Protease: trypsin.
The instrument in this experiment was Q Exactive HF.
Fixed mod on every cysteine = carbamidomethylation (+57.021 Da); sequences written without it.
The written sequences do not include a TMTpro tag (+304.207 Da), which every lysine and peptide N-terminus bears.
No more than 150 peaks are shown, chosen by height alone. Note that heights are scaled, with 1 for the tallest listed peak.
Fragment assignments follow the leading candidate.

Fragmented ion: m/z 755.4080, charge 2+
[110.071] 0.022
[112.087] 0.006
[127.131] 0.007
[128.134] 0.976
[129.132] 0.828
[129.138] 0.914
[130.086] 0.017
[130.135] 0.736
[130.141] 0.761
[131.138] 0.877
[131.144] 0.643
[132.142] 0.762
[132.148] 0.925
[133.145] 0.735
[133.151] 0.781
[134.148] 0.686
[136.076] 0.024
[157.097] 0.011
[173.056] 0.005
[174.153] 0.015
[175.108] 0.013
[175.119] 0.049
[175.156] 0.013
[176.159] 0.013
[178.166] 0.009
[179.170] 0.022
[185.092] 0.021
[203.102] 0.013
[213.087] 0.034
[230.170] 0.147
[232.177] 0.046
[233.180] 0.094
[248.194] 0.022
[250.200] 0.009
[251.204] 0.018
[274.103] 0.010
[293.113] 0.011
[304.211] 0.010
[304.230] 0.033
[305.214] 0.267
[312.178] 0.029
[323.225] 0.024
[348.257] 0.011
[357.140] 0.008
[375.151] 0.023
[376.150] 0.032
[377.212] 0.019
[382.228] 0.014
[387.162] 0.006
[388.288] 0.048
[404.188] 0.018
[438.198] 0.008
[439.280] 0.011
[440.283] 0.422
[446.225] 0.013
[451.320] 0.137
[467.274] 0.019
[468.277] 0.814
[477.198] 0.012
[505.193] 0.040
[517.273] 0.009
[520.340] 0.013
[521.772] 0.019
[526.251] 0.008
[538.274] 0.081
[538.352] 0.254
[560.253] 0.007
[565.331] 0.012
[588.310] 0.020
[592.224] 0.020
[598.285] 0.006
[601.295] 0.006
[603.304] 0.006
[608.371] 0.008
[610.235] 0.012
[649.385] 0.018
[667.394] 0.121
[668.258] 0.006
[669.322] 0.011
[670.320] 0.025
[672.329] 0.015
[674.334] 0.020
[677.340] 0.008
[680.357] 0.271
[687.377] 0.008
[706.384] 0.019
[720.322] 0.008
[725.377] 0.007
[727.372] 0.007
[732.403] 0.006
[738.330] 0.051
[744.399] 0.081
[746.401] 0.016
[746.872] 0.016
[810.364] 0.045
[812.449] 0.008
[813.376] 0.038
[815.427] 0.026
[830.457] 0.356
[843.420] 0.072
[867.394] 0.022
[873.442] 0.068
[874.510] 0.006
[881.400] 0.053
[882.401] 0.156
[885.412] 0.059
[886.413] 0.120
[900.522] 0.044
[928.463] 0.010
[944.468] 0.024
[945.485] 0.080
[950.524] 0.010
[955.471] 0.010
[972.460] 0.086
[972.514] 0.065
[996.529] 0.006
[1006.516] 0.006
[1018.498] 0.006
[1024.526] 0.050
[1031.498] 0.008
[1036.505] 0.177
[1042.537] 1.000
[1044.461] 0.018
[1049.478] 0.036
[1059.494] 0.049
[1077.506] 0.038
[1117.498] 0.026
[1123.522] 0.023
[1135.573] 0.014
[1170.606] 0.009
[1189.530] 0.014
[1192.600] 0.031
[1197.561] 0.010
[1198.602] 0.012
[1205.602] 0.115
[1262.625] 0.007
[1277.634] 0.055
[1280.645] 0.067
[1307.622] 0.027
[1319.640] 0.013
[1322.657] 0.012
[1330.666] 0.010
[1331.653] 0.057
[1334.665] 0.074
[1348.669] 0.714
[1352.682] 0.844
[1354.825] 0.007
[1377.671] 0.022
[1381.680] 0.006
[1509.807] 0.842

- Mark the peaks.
  * 451.320 = y1
* 538.352 = y2
* 667.394 = y3
* 830.457 = y4
* 945.485 = y5
* 1042.537 = y6
* 521.772 = y6²⁺
* 468.277 = b1
* 565.331 = b2
* 680.357 = b3
* 843.420 = b4
* 972.460 = b5
* 1059.494 = b6
* 520.340 = y2-H2O
* 649.385 = y3-H2O
* 812.449 = y4-H2O
* 928.463 = y5-NH3
* 1024.526 = y6-H2O
* 440.283 = a1
* 815.427 = a4
* 944.468 = a5
* 1031.498 = a6
* 746.401 = precursor-H2O²⁺
* 1509.807 = precursor
* 185.092 = internal PD-CO
* 213.087 = internal PD
* 293.113 = internal YE
* 376.150 = internal PDY
* 505.193 = internal PDYE
* 592.224 = internal PDYES
* 136.076 = immonium Y
* 305.214 = tag ion
* 127.131 = reporter ion
* 128.134 = reporter ion
* 129.132 = reporter ion
* 129.138 = reporter ion
* 130.135 = reporter ion
* 130.141 = reporter ion
* 131.138 = reporter ion
* 131.144 = reporter ion
* 132.142 = reporter ion
* 132.148 = reporter ion
* 133.145 = reporter ion
* 133.151 = reporter ion
* 134.148 = reporter ion

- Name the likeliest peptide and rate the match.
  YPDYESK
Reliability: 99%